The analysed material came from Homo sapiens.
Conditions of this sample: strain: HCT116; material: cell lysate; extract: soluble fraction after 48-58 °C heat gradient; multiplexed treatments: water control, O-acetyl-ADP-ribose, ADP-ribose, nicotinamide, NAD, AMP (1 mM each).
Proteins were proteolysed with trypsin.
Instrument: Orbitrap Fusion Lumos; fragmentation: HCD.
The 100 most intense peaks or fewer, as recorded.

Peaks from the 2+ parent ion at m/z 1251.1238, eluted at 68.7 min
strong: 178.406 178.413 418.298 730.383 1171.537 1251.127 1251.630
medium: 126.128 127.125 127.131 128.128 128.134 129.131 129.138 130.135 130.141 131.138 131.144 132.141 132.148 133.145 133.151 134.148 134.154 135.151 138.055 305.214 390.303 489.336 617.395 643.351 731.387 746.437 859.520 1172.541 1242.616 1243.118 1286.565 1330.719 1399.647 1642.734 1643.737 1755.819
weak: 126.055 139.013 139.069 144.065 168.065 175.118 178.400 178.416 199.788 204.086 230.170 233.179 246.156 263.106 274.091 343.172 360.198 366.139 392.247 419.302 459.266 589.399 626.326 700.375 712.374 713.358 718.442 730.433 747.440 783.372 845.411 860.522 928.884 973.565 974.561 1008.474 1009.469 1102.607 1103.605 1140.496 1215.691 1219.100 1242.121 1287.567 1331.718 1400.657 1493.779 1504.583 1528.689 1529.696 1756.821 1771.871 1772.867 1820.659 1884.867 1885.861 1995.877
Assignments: [(175.118, "y1 +R"), (246.156, "y2 +A"), (360.198, "y3 +N"), (459.266, "y4 +V"), (643.351, "y6 +PS"), (730.383, "y7 +S"), (845.411, "y8 +D"), (1008.474, "y9 +Y"), (1171.537, "y10 +Y"), (1286.565, "y11 +D"), (1399.647, "y12 +L"), (1528.689, "y13 +E"), (1642.734, "y14 +N"), (1755.819, "y15 +L"), (1884.867, "y16 +E"), (418.298, "b1 +(tmtpro)-I"), (489.336, "b2 +A"), (617.395, "b3 +Q"), (746.437, "b4 +E"), (859.520, "b5 +L"), (973.565, "b6 +N"), (1102.607, "b7 +E"), (1215.691, "b8 +L"), (1330.719, "b9 +D"), (1493.779, "b10 +Y"), (1771.871, "b12 +YD"), (343.172, "y3-NH3"), (626.326, "y6-NH3"), (712.374, "y7-H2O"), (713.358, "y7-NH3"), (1995.877, "y17-NH3"), (390.303, "a1"), (589.399, "a3"), (718.442, "a4"), (1242.121, "prec-H2O^2+"), (1242.616, "prec-NH3^2+"), (1251.127, "prec^2+"), (305.214, "cleaved tag"), (126.128, "tag reporter"), (127.125, "tag reporter"), (127.131, "tag reporter"), (128.128, "tag reporter"), (128.134, "tag reporter"), (129.131, "tag reporter"), (129.138, "tag reporter"), (130.135, "tag reporter"), (130.141, "tag reporter"), (131.138, "tag reporter"), (131.144, "tag reporter"), (132.141, "tag reporter"), (132.148, "tag reporter"), (133.145, "tag reporter"), (133.151, "tag reporter"), (134.148, "tag reporter"), (134.154, "tag reporter"), (135.151, "tag reporter"), (419.302, "b1 M+1"), (731.387, "y7 M+1"), (747.440, "b4 M+1"), (860.522, "b5 M+1"), (974.561, "b6 M+1"), (1009.469, "y9 M+1"), (1103.605, "b7 M+1"), (1172.541, "y10 M+1"), (1243.118, "prec-NH3^2+ M+1"), (1251.630, "prec^2+ M+1"), (1287.567, "y11 M+1"), (1331.718, "b9 M+1"), (1400.657, "y12 M+1"), (1529.696, "y13 M+1"), (1643.737, "y14 M+1"), (1756.821, "y15 M+1"), (1772.867, "b12 M+1"), (1885.861, "y16 M+1")]
Best candidate: (tmtpro)-IAQELNELDYYDSPSVNAR (confident)
PTMs: a TMTpro tag on the N-terminus
Elemental formula: C103[13C]7H170N26[15N]2O38
Mass error: -3.0 ppm
Explained intensity: 74%
Bond coverage: 17 of 18
Precursor neutral mass: 2500.233 Da
Peptide ends: one end was not made by the enzyme